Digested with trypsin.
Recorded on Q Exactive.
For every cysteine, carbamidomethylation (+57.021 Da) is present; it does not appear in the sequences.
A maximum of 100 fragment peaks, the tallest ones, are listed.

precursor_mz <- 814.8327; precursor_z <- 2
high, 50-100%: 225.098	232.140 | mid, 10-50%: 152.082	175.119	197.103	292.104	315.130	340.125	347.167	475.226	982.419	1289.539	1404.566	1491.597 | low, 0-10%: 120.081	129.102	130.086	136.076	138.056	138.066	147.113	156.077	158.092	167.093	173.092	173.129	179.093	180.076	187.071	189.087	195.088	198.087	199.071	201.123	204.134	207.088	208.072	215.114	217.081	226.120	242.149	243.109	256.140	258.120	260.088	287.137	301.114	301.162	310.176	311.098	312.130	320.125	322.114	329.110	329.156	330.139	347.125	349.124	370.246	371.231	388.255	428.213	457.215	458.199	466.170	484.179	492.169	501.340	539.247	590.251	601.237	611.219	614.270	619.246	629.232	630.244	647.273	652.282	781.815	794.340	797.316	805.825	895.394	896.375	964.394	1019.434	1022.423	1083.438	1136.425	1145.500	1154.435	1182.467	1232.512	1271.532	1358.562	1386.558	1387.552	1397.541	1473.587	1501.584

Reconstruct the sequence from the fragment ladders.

The precursor at m/z 814.8327 with charge 2+ has a neutral mass of 1627.651 Da.

Starting from water plus a proton (19.018), the y series reads from the C-terminus:
y1 175.119: +156.101 = R
y2 232.140: +57.021 = G
y3 347.167: +115.027 = maybe D
y4 475.226: +128.059 = Q
y5 590.251: +115.025 = D
y6 647.273: +57.022 = G
y7 794.340: +147.067 = F
y8 895.394: +101.054 = T
y9 982.419: +87.025 = S
y11 1232.512: +250.093 = a gap that could be S + Y
y12 1289.539: +57.027 = G
y13 1404.566: +115.027 = D
y14 1491.597: +87.031 = S
Spacing between the final y ion and MH+: 137.06 = H

b series read N-terminus first; origin at a proton (1.007):
b2 225.098: +224.091 = a gap that could be H + S
b3 340.125: +115.027 = D
b5 484.179: +144.054 = a gap that could be G + S
b? 1154.435: +670.256 = an unassigned stretch

From b 484.179, y 1232.512 and the neutral mass: 87.03 = S
From b 484.179, y 982.419 and the neutral mass: 163.07 = Y

Together the steps give HSDGSYSTFGDQ[115.027 Da]GR, with each open stretch written as its mass.

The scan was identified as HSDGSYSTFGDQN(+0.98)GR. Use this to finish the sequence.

N(+0.98) weighs 115.027, for the gap of 115.027.
Calculated mass 1627.650 Da; observed 1627.651 Da.

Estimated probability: 0.99
Peak identities:
- immonium F, 120.081
- immonium Y, 136.076
- y1-NH3, 158.092
- y1, 175.119
- internal-ST, 189.087
- a2, 197.103
- b2-H2O, 207.088
- y2-NH3, 215.114
- b2, 225.098
- y2, 232.140
- internal-SDG, 260.088
- internal-GDQ, 301.114
- a3, 312.130
- internal-FGD, 320.125
- b3-H2O, 322.114
- y3-H2O, 329.156
- y3-NH3, 330.139
- b3, 340.125
- y3, 347.167
- y4-H2O, 457.215
- y4-NH3, 458.199
- b5-H2O, 466.170
- y4, 475.226
- b5, 484.179
- y5, 590.251
- b6-H2O, 629.232
- y6-NH3, 630.244
- y6, 647.273
- y7, 794.340
- p-H2O^2, 805.825
- y8, 895.394
- y9, 982.419
- b11-H2O, 1136.425
- b11, 1154.435
- y11, 1232.512
- y12-H2O, 1271.532
- y12, 1289.539
- y13-H2O, 1386.558
- y13-H2O iso1, 1387.552
- y13, 1404.566
- y14-H2O, 1473.587
- y14, 1491.597